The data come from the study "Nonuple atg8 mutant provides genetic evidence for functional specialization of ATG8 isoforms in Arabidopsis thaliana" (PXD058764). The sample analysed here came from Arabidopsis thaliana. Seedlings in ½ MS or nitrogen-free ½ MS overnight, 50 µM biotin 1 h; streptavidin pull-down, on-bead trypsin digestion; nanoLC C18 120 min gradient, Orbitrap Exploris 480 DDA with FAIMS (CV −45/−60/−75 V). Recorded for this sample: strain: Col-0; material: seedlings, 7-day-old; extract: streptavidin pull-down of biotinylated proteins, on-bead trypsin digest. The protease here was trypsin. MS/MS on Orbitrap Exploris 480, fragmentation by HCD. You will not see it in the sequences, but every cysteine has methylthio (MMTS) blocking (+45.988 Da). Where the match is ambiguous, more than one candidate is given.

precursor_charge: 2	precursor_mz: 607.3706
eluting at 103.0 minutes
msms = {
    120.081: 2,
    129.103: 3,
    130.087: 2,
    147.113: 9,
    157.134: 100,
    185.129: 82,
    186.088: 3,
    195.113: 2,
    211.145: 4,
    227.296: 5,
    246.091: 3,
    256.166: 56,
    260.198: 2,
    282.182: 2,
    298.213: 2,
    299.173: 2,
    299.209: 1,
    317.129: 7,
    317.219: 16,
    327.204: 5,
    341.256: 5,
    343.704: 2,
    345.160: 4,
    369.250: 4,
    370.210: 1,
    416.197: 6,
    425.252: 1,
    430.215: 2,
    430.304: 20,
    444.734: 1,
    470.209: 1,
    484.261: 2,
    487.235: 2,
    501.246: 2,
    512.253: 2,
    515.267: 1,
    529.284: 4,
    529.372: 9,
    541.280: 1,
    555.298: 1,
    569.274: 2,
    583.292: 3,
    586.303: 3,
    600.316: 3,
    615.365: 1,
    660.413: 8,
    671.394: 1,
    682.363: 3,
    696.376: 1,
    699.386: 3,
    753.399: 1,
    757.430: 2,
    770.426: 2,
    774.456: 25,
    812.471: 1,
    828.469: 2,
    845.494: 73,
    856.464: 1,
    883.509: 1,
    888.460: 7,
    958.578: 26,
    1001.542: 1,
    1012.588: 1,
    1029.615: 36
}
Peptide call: ALAIANMVLGLK
Assignment confidence: confident
Modifications: none | Elemental formula: C55H100N14O14S | Calculated monoisotopic mass: 1212.7264 Da | Matched intensity: 87% | Bonds covered: 10 of 11 | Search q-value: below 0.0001 | Neutral mass: 1212.727 Da
Interpreted peaks: y1-18 at 129.103 | y1-17 at 130.087 | y1 at 147.113 | a2 at 157.134 | b2 at 185.129 | internal AN at 186.088 | internal NM at 246.091 | b3 at 256.166 | y2 at 260.198 | internal LAI at 298.213 | internal IAN at 299.173 | y3-18 at 299.209 | internal ANM at 317.129 | y3 at 317.219 | a4 at 341.256 | internal NMV at 345.160 | b4 at 369.250 | internal AIAN at 370.210 | internal ANMV at 416.197 | internal IANM at 430.215 | y4 at 430.304 | y5 at 529.372 | y6 at 660.413 | y7-17 at 757.430 | y7 at 774.456 | y8-17 at 828.469 | y8 at 845.494 | y9 at 958.578 | y10-17 at 1012.588 | y10 at 1029.615